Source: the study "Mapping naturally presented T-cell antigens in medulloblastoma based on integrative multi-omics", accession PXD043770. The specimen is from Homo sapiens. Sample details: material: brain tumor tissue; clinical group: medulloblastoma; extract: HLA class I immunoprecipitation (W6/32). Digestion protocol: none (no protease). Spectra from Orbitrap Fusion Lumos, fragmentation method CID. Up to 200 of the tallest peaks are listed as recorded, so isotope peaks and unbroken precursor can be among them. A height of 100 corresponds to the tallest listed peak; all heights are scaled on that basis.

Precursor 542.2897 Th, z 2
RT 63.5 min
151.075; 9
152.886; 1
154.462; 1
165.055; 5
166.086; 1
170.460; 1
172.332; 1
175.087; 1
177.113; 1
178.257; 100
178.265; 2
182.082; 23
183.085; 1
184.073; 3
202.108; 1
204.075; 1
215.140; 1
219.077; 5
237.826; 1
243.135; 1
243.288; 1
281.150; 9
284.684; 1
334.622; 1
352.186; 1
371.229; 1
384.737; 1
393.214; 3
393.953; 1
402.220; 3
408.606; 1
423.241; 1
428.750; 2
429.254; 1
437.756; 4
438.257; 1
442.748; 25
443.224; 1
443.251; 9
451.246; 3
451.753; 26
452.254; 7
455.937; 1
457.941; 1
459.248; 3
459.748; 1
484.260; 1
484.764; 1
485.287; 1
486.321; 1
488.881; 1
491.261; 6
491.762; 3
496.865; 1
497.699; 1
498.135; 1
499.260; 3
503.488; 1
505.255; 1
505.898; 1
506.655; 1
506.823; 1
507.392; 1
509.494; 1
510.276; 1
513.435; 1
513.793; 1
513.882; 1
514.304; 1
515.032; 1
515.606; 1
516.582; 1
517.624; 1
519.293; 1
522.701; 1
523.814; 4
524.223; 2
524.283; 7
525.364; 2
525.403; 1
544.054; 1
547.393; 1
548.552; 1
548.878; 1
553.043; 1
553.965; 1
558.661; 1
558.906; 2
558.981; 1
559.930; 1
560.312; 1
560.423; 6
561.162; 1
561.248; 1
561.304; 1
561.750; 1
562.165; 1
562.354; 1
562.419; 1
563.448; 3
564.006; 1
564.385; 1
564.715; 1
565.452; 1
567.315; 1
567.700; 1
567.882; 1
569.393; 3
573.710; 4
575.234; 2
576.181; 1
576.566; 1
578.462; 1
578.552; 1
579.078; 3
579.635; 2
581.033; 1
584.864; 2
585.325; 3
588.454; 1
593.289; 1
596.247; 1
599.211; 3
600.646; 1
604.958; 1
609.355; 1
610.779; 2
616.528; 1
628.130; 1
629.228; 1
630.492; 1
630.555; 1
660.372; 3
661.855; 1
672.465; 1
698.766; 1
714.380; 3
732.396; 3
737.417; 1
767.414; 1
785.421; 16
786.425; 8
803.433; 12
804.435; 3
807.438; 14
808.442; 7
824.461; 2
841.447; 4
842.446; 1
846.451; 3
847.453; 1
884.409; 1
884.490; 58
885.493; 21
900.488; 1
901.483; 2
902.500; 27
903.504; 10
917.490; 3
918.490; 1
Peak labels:
182.082	y1
183.085	y1 iso1
215.140	a2
243.135	b2
281.150	y2
352.186	y3
371.229	b3
393.214	b7-H2O++
402.220	b7++
442.748	b8-H2O++
443.251	b8-H2O++ iso1
451.753	b8++
452.254	b8++ iso1
499.260	y4
567.315	b5-H2O
585.325	b5
714.380	b6-H2O
732.396	b6
785.421	b7-H2O
786.425	b7-H2O iso1
803.433	b7
804.435	b7 iso1
841.447	y7
842.446	y7 iso1
884.490	b8-H2O
885.493	b8-H2O iso1
902.500	b8
903.504	b8 iso1
Top hit: EIKDVFAVY [secure]
Mods: none
Backbone bonds with an ion: 6 of 8
Source protein: DNA-directed RNA polymerase I subunit RPA1 (POLR1A, O95602)
Position in protein: 1624-1632
Protein's organism: Homo sapiens
Residues whose order the peaks leave open: E1-I2, D4-V5